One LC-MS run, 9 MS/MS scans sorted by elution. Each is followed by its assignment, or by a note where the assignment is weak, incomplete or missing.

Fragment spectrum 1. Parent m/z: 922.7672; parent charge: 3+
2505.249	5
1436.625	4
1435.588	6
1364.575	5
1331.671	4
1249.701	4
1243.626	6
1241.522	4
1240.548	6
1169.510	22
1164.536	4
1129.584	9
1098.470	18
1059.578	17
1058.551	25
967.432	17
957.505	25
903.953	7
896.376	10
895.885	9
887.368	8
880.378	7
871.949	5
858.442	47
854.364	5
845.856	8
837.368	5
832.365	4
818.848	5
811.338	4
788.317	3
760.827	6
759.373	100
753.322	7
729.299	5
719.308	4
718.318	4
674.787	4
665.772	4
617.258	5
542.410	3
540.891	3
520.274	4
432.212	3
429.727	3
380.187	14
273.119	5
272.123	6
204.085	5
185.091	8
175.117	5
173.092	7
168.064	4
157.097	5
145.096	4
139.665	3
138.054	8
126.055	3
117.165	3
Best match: SPSPGPNHTSNSSNASNATVVPQNSSAR with an M+1 precursor (strong)
Neutral mass: 2765.280 Da (M+1 peak)
Annotated peaks: 175.117 (y1), 759.373 (y7), 380.187 (y7^2+), 858.442 (y8), 429.727 (y8^2+), 957.505 (y9), 1058.551 (y10), 1129.584 (y11), 1243.626 (y12), 185.091 (b2), 272.123 (b3), 1364.575 (b14), 1435.588 (b15), 718.318 (b15^2+), 818.848 (b17^2+), 854.364 (b18^2+), 617.258 (b13-NH3^2+), 753.322 (b16-NH3^2+), 845.856 (b18-NH3^2+), 895.885 (b19-H2O^2+), 896.376 (b19-NH3^2+), 1164.536 (b24-H2O^2+), 157.097 (a2), 145.096 (internal AT-CO), 173.092 (internal AT), 273.119 (internal SNA)

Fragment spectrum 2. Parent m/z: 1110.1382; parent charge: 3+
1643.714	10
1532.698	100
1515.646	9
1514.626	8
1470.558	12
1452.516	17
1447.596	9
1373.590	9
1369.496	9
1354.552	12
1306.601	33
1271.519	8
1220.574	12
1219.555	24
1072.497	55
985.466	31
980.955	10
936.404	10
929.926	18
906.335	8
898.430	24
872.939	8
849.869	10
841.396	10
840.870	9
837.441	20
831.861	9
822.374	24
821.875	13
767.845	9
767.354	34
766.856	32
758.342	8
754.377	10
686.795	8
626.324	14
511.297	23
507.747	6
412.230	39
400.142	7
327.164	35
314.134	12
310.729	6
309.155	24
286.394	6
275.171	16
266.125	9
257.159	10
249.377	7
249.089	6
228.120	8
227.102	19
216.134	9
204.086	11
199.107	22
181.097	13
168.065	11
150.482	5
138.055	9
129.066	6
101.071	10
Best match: TNSDS[+79.9663]ALHQSTM[+15.9949]TPTQPESFSSGSQDVHQK (very weak); else TNS[+79.9663]DSALHQSTM[+15.9949]TPTQPESFSSGSQDVHQK (very weak); else T[+79.9663]NSDSALHQSTM[+15.9949]TPTQPESFSSGSQDVHQK (very weak)
The doubt is over which residue is modified.
Neutral mass: 3327.393 Da
Annotated peaks (top candidate): 275.171 (y2), 412.230 (y3), 511.297 (y4), 626.324 (y5), 754.377 (y6), 898.430 (y8), 985.466 (y9), 1072.497 (y10), 1219.555 (y11), 1306.601 (y12), 1532.698 (y14), 766.856 (y14^2+), 929.926 (y17^2+), 906.335 (b8), 1369.496 (b12), 1470.558 (b13), 257.159 (y2-H2O), 1515.646 (y14-NH3), 758.342 (y14-NH3^2+), 1643.714 (y15-NH3), 821.875 (y15-H2O^2+), 822.374 (y15-NH3^2+), 1447.596 (y26-NH3^2+), 400.142 (b4-H2O), 936.404 (b9-H3PO4), 1271.519 (b12-H3PO4), 686.795 (b13-H3PO4^2+), 849.869 (b16-H3PO4^2+), 181.097 (internal TP-H2O), 199.107 (internal TP), 227.102 (internal PE), 249.089 (internal TM[+15.9949]), 266.125 (internal HQ), 309.155 (internal PTQ-H2O), 314.134 (internal PES), 327.164 (internal PTQ), 101.071 (Q immonium), 767.354 (y14^2+ 13C)

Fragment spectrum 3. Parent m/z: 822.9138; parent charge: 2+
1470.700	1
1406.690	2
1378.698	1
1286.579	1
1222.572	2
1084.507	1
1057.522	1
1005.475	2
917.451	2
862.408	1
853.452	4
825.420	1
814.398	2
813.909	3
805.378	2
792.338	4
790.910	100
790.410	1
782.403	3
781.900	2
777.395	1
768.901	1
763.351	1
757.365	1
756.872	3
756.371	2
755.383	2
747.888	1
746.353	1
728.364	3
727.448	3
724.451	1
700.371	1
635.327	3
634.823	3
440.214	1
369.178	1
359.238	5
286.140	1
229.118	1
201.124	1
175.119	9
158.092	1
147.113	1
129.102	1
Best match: [+27.9949]-SIGTANRPM[+15.9949]GAGEALR (very weak)
Neutral mass: 1643.813 Da
Annotated peaks: 175.119 (y1), 359.238 (y3), 917.451 (y9), 229.118 (b2), 286.140 (b3), 728.364 (b7), 825.420 (b8), 1286.579 (b13), 1470.700 (b15), 158.092 (y1-NH3), 853.452 (y9-CH4SO), 369.178 (b4-H2O), 440.214 (b5-H2O), 1222.572 (b13-CH4SO), 201.124 (a2), 700.371 (a7), 790.910 (precursor-CH4SO^2+), 813.909 (precursor-H2O^2+), 814.398 (precursor-NH3^2+)

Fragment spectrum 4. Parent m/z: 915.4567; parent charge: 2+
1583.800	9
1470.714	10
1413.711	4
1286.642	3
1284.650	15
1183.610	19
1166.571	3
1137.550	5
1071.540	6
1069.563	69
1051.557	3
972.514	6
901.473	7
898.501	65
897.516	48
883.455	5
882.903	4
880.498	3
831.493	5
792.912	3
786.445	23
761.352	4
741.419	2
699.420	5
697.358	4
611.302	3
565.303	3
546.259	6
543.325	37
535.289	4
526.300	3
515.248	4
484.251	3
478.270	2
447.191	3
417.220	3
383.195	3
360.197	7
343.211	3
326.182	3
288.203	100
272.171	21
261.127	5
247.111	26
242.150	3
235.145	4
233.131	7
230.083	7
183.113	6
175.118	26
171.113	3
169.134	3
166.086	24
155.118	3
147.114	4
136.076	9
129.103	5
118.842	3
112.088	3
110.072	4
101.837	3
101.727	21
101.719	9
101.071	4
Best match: VM[+15.9949]LGETNPADSK[+27.9949]PGTIR (strong)
Neutral mass: 1828.899 Da
Annotated peaks: 175.118 (y1), 288.203 (y2), 543.325 (y5), 699.420 (y6), 786.445 (y7), 901.473 (y8), 972.514 (y9), 1069.563 (y10), 535.289 (y10^2+), 1183.610 (y11), 1284.650 (y12), 1413.711 (y13), 1470.714 (y14), 1583.800 (y15), 247.111 (b2), 360.197 (b3), 417.220 (b4), 546.259 (b5), 761.352 (b7), 526.300 (y5-NH3), 883.455 (y8-H2O), 1051.557 (y10-H2O), 1166.571 (y11-NH3), 183.113 (b2-CH4SO), 171.113 (internal LG), 233.131 (internal M[+15.9949]L-CO), 261.127 (internal M[+15.9949]L), 447.191 (internal M[+15.9949]LGE), 112.088 (R-NH3 immonium)

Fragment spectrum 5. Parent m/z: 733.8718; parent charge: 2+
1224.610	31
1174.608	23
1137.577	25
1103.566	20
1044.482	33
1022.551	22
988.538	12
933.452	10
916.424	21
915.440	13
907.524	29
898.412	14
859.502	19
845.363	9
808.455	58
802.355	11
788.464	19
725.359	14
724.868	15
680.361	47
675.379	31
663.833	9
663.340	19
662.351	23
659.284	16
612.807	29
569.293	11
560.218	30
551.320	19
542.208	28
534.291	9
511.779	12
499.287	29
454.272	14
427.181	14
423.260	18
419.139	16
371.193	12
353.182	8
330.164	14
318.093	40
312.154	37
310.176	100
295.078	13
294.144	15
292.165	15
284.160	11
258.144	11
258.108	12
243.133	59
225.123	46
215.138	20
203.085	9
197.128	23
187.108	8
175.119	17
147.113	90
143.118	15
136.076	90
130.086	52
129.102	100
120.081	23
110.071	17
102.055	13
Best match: [+27.9949]-LTSDDVKEQIYK (strong)
Neutral mass: 1465.729 Da
Annotated peaks: 147.113 (y1), 310.176 (y2), 423.260 (y3), 551.320 (y4), 680.361 (y5), 808.455 (y6), 907.524 (y7), 1022.551 (y8), 511.779 (y8^2+), 1137.577 (y9), 569.293 (y9^2+), 1224.610 (y10), 612.807 (y10^2+), 243.133 (b2), 330.164 (b3), 560.218 (b5), 659.284 (b6), 916.424 (b8), 1044.482 (b9), 129.102 (y1-H2O), 130.086 (y1-NH3), 292.165 (y2-H2O), 534.291 (y4-NH3), 662.351 (y5-H2O), 225.123 (b2-H2O), 312.154 (b3-H2O), 427.181 (b4-H2O), 542.208 (b5-H2O), 898.412 (b8-H2O), 215.138 (a2), 724.868 (precursor-H2O^2+), 725.359 (precursor-NH3^2+), 258.108 (internal EQ), 258.144 (internal KE), 318.093 (internal SDD), 353.182 (internal EQI-H2O), 371.193 (internal EQI), 419.139 (internal TSDD), 499.287 (internal KEQI), 102.055 (E immonium), 136.076 (Y immonium)

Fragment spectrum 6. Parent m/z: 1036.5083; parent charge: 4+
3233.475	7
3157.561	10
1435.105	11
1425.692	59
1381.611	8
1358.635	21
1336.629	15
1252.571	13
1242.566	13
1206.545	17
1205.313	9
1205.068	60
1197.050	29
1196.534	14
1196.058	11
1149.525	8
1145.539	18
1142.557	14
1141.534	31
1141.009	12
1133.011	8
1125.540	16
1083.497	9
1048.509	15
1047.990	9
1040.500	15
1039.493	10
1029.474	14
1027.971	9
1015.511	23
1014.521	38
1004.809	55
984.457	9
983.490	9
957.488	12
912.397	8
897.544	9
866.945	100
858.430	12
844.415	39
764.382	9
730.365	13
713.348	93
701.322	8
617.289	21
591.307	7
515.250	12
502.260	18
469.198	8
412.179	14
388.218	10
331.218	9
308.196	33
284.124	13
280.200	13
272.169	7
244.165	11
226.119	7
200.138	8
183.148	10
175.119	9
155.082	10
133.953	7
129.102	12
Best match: KNSQQDLNTPDTRPAGLEEADQPPLPGEQGINLDNSGPK with an M+2 precursor (strong)
Neutral mass: 4142.004 Da (M+2 peak)
Annotated peaks: 244.165 (y2), 388.218 (y4), 502.260 (y5), 617.289 (y6), 730.365 (y7), 844.415 (y8), 957.488 (y9), 1014.521 (y10), 1142.557 (y11), 1425.692 (y14), 713.348 (y14^2+), 866.945 (y17^2+), 701.322 (b6), 515.250 (b9^2+), 983.490 (b18^2+), 1047.990 (b19^2+), 1205.068 (b22^2+), 129.102 (y1-H2O), 1125.540 (y11-NH3), 858.430 (y17-NH3^2+), 226.119 (b2-NH3), 1039.493 (b19-NH3^2+), 1196.058 (b22-H2O^2+), 1196.534 (b22-NH3^2+), 155.082 (internal PG), 284.124 (internal PGE), 308.196 (internal PPL), 412.179 (internal ADQP)

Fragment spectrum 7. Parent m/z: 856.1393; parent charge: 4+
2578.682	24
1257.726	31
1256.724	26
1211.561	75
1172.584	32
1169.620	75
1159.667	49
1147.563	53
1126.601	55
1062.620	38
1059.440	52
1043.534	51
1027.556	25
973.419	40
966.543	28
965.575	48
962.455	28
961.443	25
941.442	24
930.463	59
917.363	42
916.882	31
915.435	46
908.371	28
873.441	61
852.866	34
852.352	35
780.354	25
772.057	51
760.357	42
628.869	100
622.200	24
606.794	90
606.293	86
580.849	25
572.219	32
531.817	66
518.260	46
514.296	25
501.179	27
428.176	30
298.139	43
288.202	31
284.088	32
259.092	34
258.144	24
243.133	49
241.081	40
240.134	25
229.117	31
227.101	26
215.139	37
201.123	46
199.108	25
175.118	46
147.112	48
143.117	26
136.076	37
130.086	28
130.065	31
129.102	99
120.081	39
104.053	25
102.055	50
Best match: KVTGNEMLGLEEGDLEDDFDPAQHDQLM[+15.9949]QK with an M+3 precursor (strong)
Neutral mass: 3420.528 Da (M+3 peak)
Annotated peaks: 147.112 (y1), 915.435 (y7), 1211.561 (y10), 606.293 (y10^2+), 852.352 (y14^2+), 916.882 (y15^2+), 1059.440 (y18^2+), 760.357 (b7), 873.441 (b8), 930.463 (b9), 1043.534 (b10), 1172.584 (b11), 973.419 (b18^2+), 129.102 (y1-H2O), 130.086 (y1-NH3), 258.144 (y2-NH3), 518.260 (y4-NH3), 908.371 (y15-NH3^2+), 102.055 (E immonium), 104.053 (M immonium), 120.081 (F immonium), 606.794 (y10^2+ 13C)

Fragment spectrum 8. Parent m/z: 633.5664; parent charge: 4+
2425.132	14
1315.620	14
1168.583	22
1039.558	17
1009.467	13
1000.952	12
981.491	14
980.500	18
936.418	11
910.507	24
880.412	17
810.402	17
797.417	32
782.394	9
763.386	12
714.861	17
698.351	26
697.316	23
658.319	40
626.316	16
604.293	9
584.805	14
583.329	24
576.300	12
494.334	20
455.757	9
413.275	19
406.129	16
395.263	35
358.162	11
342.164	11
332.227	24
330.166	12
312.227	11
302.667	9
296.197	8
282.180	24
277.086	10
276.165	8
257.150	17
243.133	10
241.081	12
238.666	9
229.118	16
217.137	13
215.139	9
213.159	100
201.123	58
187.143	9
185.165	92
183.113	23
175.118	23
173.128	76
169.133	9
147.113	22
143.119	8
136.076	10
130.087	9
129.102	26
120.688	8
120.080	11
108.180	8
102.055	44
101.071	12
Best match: VLVTVEEDDTIM[+15.9949]EELVDNHGKK with an M+2 precursor (very strong)
Neutral mass: 2530.236 Da (M+2 peak)
Annotated peaks: 147.113 (y1), 332.227 (y3), 583.329 (y5), 698.351 (y6), 797.417 (y7), 910.507 (y8), 455.757 (y8^2+), 1039.558 (y9), 1168.583 (y10), 584.805 (y10^2+), 1315.620 (y11), 658.319 (y11^2+), 714.861 (y12^2+), 880.412 (y15^2+), 1009.467 (y17^2+), 213.159 (b2), 312.227 (b3), 413.275 (b4), 129.102 (y1-H2O), 130.087 (y1-NH3), 626.316 (y11-CH4SO^2+), 936.418 (y16-NH3^2+), 1000.952 (y17-NH3^2+), 395.263 (b4-H2O), 494.334 (b5-H2O), 185.165 (a2), 173.128 (internal VT-CO), 183.113 (internal VT-H2O), 187.143 (internal TI-CO), 201.123 (internal VT), 215.139 (internal TI), 229.118 (internal VE), 243.133 (internal EL), 277.086 (internal M[+15.9949]E), 330.166 (internal TVE), 358.162 (internal VEE), 406.129 (internal M[+15.9949]EE), 102.055 (E immonium)

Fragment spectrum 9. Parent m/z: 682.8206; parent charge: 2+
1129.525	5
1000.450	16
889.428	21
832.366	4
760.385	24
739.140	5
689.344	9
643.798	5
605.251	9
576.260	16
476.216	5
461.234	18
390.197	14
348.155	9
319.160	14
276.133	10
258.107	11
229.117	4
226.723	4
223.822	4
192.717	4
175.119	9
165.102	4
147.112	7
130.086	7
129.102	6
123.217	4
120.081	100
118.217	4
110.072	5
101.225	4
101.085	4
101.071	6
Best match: [+27.9949]-TAFQEALDAAGDK (strong)
Neutral mass: 1363.627 Da
Annotated peaks: 147.112 (y1), 319.160 (y3), 390.197 (y4), 461.234 (y5), 576.260 (y6), 689.344 (y7), 760.385 (y8), 889.428 (y9), 348.155 (b3), 476.216 (b4), 605.251 (b5), 129.102 (y1-H2O), 130.086 (y1-NH3), 1000.450 (y10-NH3), 229.117 (internal LD), 258.107 (internal QE), 276.133 (internal FQ), 101.071 (Q immonium), 120.081 (F immonium)

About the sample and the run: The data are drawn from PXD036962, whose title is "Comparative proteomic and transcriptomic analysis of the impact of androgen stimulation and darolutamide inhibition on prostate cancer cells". The material is from Homo sapiens. Androgen-sensitive VCaP prostate cancer cells were stimulated with the synthetic androgen R1881 and treated with the AR antagonist darolutamide, and profiled by label-free proteomics at two time points. The study compares protein responses with transcript responses to androgen stimulation and AR inhibition. Sample conditions: strain: VCaP; material: prostate cancer cell line. Enzyme used for proteolysis: trypsin. Tandem mass spectra were obtained on Q Exactive Plus by means of HCD fragmentation.